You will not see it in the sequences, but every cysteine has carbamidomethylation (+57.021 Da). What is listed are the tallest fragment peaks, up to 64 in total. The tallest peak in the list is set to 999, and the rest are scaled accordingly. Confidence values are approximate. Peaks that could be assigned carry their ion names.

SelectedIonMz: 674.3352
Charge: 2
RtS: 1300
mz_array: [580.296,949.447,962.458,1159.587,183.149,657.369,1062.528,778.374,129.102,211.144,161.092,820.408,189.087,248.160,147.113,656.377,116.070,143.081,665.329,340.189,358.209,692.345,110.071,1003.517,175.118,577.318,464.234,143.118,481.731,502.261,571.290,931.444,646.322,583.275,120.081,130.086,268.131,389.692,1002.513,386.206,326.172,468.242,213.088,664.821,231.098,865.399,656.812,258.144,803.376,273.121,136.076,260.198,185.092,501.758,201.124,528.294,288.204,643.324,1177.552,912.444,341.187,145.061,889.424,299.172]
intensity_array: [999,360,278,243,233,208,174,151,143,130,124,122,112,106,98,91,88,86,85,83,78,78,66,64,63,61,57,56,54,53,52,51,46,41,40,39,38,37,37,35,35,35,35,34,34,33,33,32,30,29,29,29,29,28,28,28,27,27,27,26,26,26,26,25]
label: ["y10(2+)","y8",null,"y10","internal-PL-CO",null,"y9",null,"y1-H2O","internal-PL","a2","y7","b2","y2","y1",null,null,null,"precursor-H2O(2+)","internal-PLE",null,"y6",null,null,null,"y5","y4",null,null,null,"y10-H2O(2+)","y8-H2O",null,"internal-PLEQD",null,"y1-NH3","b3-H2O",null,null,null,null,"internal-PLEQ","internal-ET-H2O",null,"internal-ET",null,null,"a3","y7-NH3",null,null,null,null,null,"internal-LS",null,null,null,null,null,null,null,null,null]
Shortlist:
  STPLEQDLSETK	0.99
Formula: C56H94N14O24 | Theoretical neutral mass: 1346.6565 Da | Precursor mass error: -0.5 ppm | Neutral mass: 1346.656 Da

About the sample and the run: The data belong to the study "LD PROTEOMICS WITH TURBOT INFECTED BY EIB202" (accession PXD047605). Material from Scophthalmus maximus was analysed. The sample: material: liver lipid droplets; time: 48 hours post-injection; treatment: PBS injection (control). Protein cleavage by trypsin. Instrument = Q Exactive HF; fragmentation = HCD.